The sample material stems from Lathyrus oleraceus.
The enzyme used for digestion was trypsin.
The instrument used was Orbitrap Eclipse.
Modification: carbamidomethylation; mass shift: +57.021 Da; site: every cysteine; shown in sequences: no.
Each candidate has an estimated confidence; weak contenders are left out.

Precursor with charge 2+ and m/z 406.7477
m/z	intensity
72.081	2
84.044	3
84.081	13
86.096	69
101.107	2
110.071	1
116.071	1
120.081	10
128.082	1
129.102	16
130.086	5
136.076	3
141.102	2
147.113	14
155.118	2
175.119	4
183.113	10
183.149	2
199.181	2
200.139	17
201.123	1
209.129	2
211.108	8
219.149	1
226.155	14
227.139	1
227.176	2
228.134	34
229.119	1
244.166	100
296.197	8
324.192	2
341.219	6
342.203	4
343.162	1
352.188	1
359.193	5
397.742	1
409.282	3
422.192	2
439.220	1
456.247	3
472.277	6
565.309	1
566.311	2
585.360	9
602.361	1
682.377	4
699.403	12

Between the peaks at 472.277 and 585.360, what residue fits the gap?
The gap is 113.083, which matches leucine or isoleucine (L/I), residue mass 113.084.

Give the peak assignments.
147.11 y1 +K
244.17 y2 +P
359.19 y3 +D
472.28 y4 +L
585.36 y5 +I
699.40 y6 +N
228.13 b2 +IN
341.22 b3 +I
129.10 y1-H2O
130.09 y1-NH3
226.16 y2-H2O
227.14 y2-NH3
682.38 y6-NH3
211.11 b2-NH3
324.19 b3-NH3
200.14 a2
397.74 precursor-H2O²⁺
199.18 internal-IL-CO
201.12 internal-LD-CO
227.18 internal-IL
229.12 internal-LD
342.20 internal-ILD
456.25 internal-NILD
84.08 immonium K-NH3
86.10 immonium L/I
101.11 immonium K

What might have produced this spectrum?
INILDPK
Reliability: high, 99%

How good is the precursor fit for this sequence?
Calculation gives m/z 406.7475, hence an error of +0.6 ppm.